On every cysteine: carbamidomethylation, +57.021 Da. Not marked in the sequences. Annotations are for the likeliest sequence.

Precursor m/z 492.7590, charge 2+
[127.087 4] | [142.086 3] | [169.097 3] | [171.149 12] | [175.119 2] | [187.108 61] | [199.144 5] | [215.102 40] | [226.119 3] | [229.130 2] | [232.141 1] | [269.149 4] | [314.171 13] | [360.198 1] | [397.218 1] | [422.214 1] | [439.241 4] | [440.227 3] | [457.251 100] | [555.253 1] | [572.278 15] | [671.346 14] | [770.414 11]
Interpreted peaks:
m/z 175.119: y1 +R
m/z 232.141: y2 +G
m/z 360.198: y3 +Q
m/z 457.251: y4 +P
m/z 229.130: y4²⁺
m/z 572.278: y5 +D
m/z 671.346: y6 +V
m/z 770.414: y7 +V
m/z 215.102: b2 +N[+0.9840]V
m/z 314.171: b3 +V
m/z 439.241: y4-H2O
m/z 440.227: y4-NH3
m/z 555.253: y5-NH3
m/z 187.108: a2
m/z 171.149: internal VV-CO
m/z 199.144: internal VV
m/z 226.119: internal PQ
Match: N[+0.9840]VVVDPQGR
Estimated probability: 99%
Modified residues: deamidation on N1
Formula: C41H69N13O15
Precursor mass error: -0.2 ppm
Intensity explained: 95%
Bonds covered: 7 of 8
Measured neutral mass: 983.503 Da
Order taken from the database: N1-V2

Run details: Species sampled: Homo sapiens. Ions fragmented via HCD.